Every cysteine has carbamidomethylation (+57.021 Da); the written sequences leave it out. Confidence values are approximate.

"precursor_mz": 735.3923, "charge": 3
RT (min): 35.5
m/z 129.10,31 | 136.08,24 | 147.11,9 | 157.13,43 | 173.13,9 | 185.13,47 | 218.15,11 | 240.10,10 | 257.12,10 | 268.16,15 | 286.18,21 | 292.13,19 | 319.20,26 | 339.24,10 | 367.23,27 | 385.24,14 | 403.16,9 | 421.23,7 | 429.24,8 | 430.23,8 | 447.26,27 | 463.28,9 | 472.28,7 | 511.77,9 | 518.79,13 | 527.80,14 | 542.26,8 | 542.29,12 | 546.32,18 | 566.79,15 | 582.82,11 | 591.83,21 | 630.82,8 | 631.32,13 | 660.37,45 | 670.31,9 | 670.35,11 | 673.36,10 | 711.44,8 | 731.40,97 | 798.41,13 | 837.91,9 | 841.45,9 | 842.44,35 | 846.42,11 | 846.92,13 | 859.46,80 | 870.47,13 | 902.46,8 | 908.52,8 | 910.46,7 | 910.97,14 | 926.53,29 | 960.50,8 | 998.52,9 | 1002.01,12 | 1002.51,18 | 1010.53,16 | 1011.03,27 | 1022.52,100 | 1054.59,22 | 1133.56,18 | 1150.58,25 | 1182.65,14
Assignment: LATVKPTSQQQYQANVQTAK, 99%
PTMs: none; Formula: C95H158N28O32; Calculated monoisotopic mass: 2203.1597 Da; Precursor mass error: -2.1 ppm; Matched intensity: 86%; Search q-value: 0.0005; Observed mass: 2203.155 Da
Fragment matches: y1 +K at 147.11, y2 +A at 218.15, y3 +T at 319.20, y4 +Q at 447.26, y5 +V at 546.32, y6 +N at 660.37, y7 +A at 731.40, y8 +Q at 859.46, y9 +Y at 1022.52, y9²⁺ at 511.77, y10 +Q at 1150.58, y15²⁺ at 846.42, y18²⁺ +TVK at 1010.53, b2 +LA at 185.13, b3 +T at 286.18, b4 +V at 385.24, b7 +KPT at 711.44, b9 +SQ at 926.53, b10 +Q at 1054.59, b10²⁺ at 527.80, b11 +Q at 1182.65, b11²⁺ at 591.83, b12²⁺ +Y at 673.36, y1-H2O at 129.10, y4-H2O at 429.24, y8-H2O at 841.45, y8-NH3 at 842.44, y8-H2O²⁺ at 421.23, y10-NH3 at 1133.56, y10-H2O²⁺ at 566.79, y11-H2O²⁺ at 630.82, y15-NH3²⁺ at 837.91, y18-NH3²⁺ at 1002.01, b3-H2O at 268.16, b4-H2O at 367.23, b9-H2O at 908.52, b10-H2O²⁺ at 518.79, b11-H2O²⁺ at 582.82, a2 at 157.13, internal QQ at 257.12, internal QY at 292.13, internal PTSQQ at 542.26, internal PTSQQQ at 670.31, imm Y at 136.08, y15²⁺ isotope at 846.92, y18-NH3²⁺ isotope at 1002.51, y18²⁺ isotope at 1011.03

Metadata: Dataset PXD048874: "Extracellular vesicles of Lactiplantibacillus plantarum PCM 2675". Experimental condition: organism: Lactiplantibacillus plantarum; strain: PCM 2675; material: extracellular vesicles; medium: MRS agar. Cleaved with trypsin. The instrument in this experiment was Q Exactive HF.